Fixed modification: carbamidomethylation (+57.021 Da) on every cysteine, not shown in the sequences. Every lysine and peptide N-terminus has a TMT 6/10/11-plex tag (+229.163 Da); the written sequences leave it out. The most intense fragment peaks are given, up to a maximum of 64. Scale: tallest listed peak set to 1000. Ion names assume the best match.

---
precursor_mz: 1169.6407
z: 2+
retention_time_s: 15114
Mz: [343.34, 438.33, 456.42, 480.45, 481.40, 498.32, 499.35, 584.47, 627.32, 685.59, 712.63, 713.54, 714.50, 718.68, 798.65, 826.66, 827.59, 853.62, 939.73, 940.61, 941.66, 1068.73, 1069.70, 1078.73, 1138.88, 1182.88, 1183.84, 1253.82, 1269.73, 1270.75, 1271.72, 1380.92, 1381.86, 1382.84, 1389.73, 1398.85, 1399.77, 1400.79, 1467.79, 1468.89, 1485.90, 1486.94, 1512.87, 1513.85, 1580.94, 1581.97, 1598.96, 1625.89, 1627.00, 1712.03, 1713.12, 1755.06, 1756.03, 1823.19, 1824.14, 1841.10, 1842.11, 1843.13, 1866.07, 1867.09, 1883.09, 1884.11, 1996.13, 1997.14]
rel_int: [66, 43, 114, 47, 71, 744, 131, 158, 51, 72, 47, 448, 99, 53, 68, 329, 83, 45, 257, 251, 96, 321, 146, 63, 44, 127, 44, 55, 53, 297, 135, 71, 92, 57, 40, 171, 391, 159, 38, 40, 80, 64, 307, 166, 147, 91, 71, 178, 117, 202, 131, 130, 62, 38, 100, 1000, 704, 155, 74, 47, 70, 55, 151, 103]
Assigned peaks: y4 498.32, y5 +E 627.32, y7 +LL 853.62, y8 +S 940.61, y9 +E 1069.70, y11 +NS 1270.75, y12 +E 1399.77, y13 +L 1512.87, y14 +I 1625.89, y15 +E 1755.06, y16 +Q 1883.09, y17 +L 1996.13, b1 +L 343.34, b2 +L 456.42, b3 +Q 584.47, b4 +E 713.54, b5 +I 826.66, b6 +L 939.73, b7 +E 1068.73, b8 +N 1182.88, b9 +S 1269.73, b10 +E 1398.85, b11 +S 1485.90, b12 +L 1598.96, b13 +L 1712.03, b14 +E 1841.10, y4-18 480.45, y4-17 481.40, y11-17 1253.82, y16-17 1866.07, b2-18 438.33, b10-18 1380.92, b10-17 1381.86, b11-18 1467.79, b11-17 1468.89, b12-18 1580.94, b14-18 1823.19, b14-17 1824.14, a4 685.59, a5 798.65, y4 13C 499.35, b4 13C 714.50, b5 13C 827.59, y8 13C 941.66, b8 13C 1183.84, y11 13C 1271.72, b10-17 13C 1382.84, y12 13C 1400.79, b11 13C 1486.94, y13 13C 1513.85, y14 13C 1627.00, b13 13C 1713.12, y15 13C 1756.03, b14 13C 1842.11, y16-17 13C 1867.09, y16 13C 1884.11, y17 13C 1997.14
Rank 1: LLQEILENSESLLEPPER
Estimated probability: 0.99
Next best: none close
Modifications: only the fixed ones
Chemical formula: C100[13C]4H173N24[15N]O35
Precursor mass error: +1.6 ppm
Intensity explained: 95%
Backbone bonds with an ion: 14 of 17
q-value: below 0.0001
Protein: Junctophilin-2 (Jph2, Q9ET78)
Location: 432-449
Species: Mus musculus
Residues the ladder does not order: P15-R18

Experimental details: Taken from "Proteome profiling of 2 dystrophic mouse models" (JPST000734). Species sampled: Mus musculus. The digesting enzyme was trypsin. The instrument in this experiment was Q Exactive; ions were fragmented by CID. Expect fragment mass errors of up to 0.5 m/z.